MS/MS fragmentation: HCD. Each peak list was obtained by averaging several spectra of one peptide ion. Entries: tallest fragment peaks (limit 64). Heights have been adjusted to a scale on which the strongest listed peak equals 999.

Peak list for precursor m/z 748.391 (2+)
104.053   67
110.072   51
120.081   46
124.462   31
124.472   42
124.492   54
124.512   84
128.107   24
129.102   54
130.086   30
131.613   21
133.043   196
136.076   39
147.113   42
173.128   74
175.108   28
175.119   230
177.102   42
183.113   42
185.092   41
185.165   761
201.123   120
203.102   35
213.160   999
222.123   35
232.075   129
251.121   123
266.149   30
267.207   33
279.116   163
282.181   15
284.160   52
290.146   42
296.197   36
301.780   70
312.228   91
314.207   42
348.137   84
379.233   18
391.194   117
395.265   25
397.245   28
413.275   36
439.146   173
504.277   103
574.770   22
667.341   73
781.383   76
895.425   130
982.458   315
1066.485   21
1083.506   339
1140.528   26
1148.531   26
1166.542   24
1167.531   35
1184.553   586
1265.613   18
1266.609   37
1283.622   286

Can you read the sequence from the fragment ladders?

For precursor m/z 748.391 and charge 2+: neutral mass 1494.767 Da.

y series, read from the C-terminus, starting from water plus a proton (19.018):
y1 175.119: +156.101 = R
y2 290.146: +115.027 = D
y3 391.194: +101.048 = T
y4 504.277: +113.083 = L/I
y5 667.341: +163.064 = Y
y6 781.383: +114.042 = N
y7 895.425: +114.042 = N
y8 982.458: +87.033 = S
y9 1083.506: +101.048 = T
y10 1184.553: +101.047 = T
y11 1283.622: +99.069 = V
The gap from the last y ion to the whole peptide (MH+) is 212.15, which corresponds to a gap (could be L/I + V, in either order)

b series, reading in from the N-terminus, initial value a proton (1.007):
b2 213.160: +212.153 = a gap (could be L/I + V, in either order)
b3 312.228: +99.068 = V
b4 413.275: +101.047 = T

Sequence with mass gaps: [212.153]VTTSNNYLTDR. L = Leu or Ile.

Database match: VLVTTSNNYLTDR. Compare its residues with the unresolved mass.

212.153: VL, 212.152 by calculation
The peptide's calculated mass is 1494.768 Da.

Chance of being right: 99%
Identified fragments: 136.08 is imm(Y), 173.13 is int(VT-28), 175.11 is int(TT-28), 175.12 is y1, 183.11 is int(VT-18), 185.09 is int(TT-18), 185.17 is a2, 201.12 is int(VT), 203.10 is int(TT), 213.16 is b2, 290.15 is y2, 296.20 is int(LVT-18), 312.23 is b3, 314.21 is int(LVT), 391.19 is y3, 395.27 is b4-18, 413.28 is b4, 504.28 is y4, 667.34 is y5, 781.38 is y6, 895.43 is y7, 982.46 is y8, 1066.49 is y9-17, 1083.51 is y9, 1166.54 is y10-18, 1167.53 is y10-17, 1184.55 is y10, 1265.61 is y11-18, 1283.62 is y11